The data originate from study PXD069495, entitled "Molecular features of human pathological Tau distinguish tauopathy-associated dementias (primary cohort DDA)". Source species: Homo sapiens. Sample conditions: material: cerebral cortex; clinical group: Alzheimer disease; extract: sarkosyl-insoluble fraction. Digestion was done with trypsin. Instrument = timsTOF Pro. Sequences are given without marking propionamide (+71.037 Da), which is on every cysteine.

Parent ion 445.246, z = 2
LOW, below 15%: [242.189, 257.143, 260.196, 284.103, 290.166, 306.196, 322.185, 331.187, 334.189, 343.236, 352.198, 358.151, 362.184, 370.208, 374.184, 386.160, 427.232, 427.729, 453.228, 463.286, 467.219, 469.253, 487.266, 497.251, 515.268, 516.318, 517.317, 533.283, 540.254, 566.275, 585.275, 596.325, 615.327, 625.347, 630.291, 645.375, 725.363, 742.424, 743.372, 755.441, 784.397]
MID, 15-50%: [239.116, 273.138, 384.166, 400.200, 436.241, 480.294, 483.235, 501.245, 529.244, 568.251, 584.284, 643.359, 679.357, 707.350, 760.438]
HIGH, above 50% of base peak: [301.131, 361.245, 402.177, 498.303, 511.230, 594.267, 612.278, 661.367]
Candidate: EVYHTLK, 99%
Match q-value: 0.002 | From protein: Gamma-enolase (ENO2, P09104) | Position in protein: 187-193 | Organism: Homo sapiens | Neutral mass: 888.477 Da
Peak labels: {"239.116": "int(HT)", "260.196": "y2", "301.131": "int(YH)", "322.185": "y5-18(2+)", "331.187": "y5(2+)", "334.189": "int(HTL-18)", "343.236": "y3-18", "352.198": "int(HTL)", "361.245": "y3", "384.166": "int(YHT-18)", "400.200": "int(VYH)", "402.177": "int(YHT)", "436.241": "prec-18(2+)", "480.294": "y4-18", "498.303": "y4", "501.245": "a4", "511.230": "b4-18", "529.244": "b4", "612.278": "b5-18", "630.291": "b5", "643.359": "y5-18", "661.367": "y5", "725.363": "b6-18", "742.424": "y6-18", "743.372": "b6", "760.438": "y6"}